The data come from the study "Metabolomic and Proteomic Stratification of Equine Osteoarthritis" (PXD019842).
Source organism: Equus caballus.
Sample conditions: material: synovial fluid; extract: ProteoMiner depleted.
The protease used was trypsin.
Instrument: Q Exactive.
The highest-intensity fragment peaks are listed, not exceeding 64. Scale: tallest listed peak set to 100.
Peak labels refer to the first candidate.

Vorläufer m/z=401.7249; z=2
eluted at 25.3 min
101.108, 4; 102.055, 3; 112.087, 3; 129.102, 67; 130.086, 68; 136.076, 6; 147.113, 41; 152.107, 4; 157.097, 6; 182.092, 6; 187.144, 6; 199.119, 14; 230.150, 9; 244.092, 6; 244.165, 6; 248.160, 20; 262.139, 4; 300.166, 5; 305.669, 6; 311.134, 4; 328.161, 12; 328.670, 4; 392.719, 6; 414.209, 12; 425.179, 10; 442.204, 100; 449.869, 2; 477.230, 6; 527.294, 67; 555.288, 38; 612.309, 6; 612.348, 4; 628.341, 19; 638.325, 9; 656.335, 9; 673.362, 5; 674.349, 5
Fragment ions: 147.113 -> y1, 248.160 -> y2, 328.161 -> b3, 442.204 -> b4, 555.288 -> b5, 656.335 -> b6, 129.102 -> y1-H2O, 130.086 -> y1-NH3, 230.150 -> y2-H2O, 311.134 -> b3-NH3, 425.179 -> b4-NH3, 638.325 -> b6-H2O, 300.166 -> a3, 414.209 -> a4, 527.294 -> a5, 628.341 -> a6, 392.719 -> precursor-H2O²⁺, 101.108 -> imm K
Candidate sequences: {"[Carbamidomethyl]-GNVNLTK": 0.50}